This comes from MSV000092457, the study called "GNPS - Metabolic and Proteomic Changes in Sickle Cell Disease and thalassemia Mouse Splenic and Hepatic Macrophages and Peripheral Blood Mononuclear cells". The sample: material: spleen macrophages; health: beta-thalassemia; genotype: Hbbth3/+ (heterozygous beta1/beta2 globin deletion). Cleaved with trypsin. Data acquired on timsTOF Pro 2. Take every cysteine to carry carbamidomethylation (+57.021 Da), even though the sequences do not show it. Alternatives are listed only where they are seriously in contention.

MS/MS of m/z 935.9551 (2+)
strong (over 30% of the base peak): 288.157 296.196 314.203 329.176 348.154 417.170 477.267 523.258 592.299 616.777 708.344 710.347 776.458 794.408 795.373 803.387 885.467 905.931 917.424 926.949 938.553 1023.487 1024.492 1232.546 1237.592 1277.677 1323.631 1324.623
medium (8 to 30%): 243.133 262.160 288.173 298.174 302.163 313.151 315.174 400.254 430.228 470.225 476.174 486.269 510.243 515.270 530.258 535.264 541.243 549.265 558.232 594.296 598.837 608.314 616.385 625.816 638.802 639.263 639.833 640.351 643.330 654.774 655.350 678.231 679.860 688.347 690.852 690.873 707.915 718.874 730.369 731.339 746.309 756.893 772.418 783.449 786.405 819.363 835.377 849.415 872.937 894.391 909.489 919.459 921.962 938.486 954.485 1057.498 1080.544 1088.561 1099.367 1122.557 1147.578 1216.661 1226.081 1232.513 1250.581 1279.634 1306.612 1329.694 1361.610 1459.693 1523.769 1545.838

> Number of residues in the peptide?
17 amino acid residues.

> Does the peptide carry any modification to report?
No, nothing to report.

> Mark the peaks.
348.154 = b3 | 417.170 = b4-H2O | 523.258 = y4 | 530.258 = b5-H2O | 594.296 = y5 | 708.344 = y6 | 710.347 = y13-NH3^2 | 731.339 = b7-H2O | 795.373 = y7 | 926.949 = precursor-H2O^2 | 1023.487 = y9 | 1122.557 = y10 | 1306.612 = y12-NH3 | 1323.631 = y12 | 1324.623 = y12 iso1 | 1523.769 = y14

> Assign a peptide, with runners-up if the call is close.
#1 AEFSLSNVDLSNAGQYR (confidence 99%)

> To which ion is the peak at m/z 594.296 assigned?
m/z: 594.296 | Ion: y5 | Description: the last 5 residues (AGQYR), charge 1+